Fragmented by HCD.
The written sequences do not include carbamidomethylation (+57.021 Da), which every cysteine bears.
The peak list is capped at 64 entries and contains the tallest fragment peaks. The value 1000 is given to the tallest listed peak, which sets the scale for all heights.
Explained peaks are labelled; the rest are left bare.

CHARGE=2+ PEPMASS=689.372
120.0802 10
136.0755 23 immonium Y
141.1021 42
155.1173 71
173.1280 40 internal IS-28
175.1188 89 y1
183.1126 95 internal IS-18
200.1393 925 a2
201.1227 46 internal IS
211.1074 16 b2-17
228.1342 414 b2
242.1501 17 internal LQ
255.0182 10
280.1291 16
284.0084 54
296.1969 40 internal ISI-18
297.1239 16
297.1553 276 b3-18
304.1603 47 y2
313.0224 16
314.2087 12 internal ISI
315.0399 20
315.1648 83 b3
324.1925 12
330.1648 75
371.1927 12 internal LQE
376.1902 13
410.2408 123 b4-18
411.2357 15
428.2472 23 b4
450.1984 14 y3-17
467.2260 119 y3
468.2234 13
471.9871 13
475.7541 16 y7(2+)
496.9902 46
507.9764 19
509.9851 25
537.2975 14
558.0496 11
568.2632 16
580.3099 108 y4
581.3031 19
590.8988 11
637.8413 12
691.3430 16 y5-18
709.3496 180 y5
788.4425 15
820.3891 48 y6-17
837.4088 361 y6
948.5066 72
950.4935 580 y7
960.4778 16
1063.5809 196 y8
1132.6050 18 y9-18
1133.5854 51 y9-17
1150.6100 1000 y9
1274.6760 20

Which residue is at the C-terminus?
R, arginine.

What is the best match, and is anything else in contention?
{"NISILQELYER": "99%"}

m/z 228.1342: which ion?
m/z 228.1342 represents b2, namely the first 2 residues (NI), charge 1+.

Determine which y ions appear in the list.
y1, y2, y3, y4, y5, y6, y7, y8 and y9.

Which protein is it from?
Protein sel-1 homolog 3 (SEL1L3, Q68CR1), residues 1018 to 1028.